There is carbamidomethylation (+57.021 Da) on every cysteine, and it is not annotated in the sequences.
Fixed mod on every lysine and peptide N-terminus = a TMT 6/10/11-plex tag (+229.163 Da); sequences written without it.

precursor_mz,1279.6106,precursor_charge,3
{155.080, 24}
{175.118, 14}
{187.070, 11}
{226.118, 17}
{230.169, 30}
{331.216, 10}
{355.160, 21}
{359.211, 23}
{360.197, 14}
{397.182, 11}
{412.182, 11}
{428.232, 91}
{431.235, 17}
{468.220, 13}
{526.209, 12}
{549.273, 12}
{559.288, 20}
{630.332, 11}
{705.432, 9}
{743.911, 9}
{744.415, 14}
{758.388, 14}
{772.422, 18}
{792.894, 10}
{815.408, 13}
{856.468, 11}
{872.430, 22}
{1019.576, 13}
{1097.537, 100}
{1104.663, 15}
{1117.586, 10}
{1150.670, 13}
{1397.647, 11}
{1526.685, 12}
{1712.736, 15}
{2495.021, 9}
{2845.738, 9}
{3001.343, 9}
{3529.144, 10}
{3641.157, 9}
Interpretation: ES(ph)PRPLQLPGAEGPAISDGEEGGGEPGAGGGAAGAAGAGR
Probability: 0.90
Mods: phosphorylation on S2
Molecular formula: C153[13C]4H252N48[15N]O61P
Calculated mass: 3835.7965 Da
Precursor error: +3.5 ppm
Intensity explained: 87%
Bond coverage: 15 of 39
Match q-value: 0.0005
Neutral mass: 3835.810 Da
Order not shown by the fragments: P3-E12, G13-D18, G19-E20, G22-E25, P26-A28, G31-A32, G34-A35, G37-G39
Fragment annotation:
m/z 175.12: y1
m/z 360.20: y4
m/z 431.24: y5
m/z 559.29: y7
m/z 630.33: y8
m/z 758.39: y10
m/z 815.41: y11
m/z 872.43: y12
m/z 1097.54: y15
m/z 549.27: y15²⁺
m/z 1397.65: y19
m/z 1526.69: y20
m/z 1712.74: y22
m/z 359.21: b1
m/z 526.21: b2
m/z 792.89: b12²⁺
m/z 428.23: b2-H3PO4
m/z 1019.58: b7-H3PO4
m/z 743.91: b12-H3PO4²⁺
m/z 772.42: b13-H3PO4²⁺
m/z 856.47: b15-H3PO4²⁺
m/z 331.22: a1
m/z 155.08: internal-PG
m/z 187.07: internal-EG
m/z 226.12: internal-PGA
m/z 355.16: internal-PGAE
m/z 397.18: internal-PGAGGG
m/z 412.18: internal-PGAEG
m/z 705.43: internal-PRPLQL
m/z 230.17: cleaved tag
m/z 744.42: b12-H3PO4²⁺ M+1

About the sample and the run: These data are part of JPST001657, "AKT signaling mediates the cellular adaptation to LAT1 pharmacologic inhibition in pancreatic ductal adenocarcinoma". The sample material stems from Homo sapiens. Enzyme used for proteolysis: trypsin. Instrument = Q Exactive.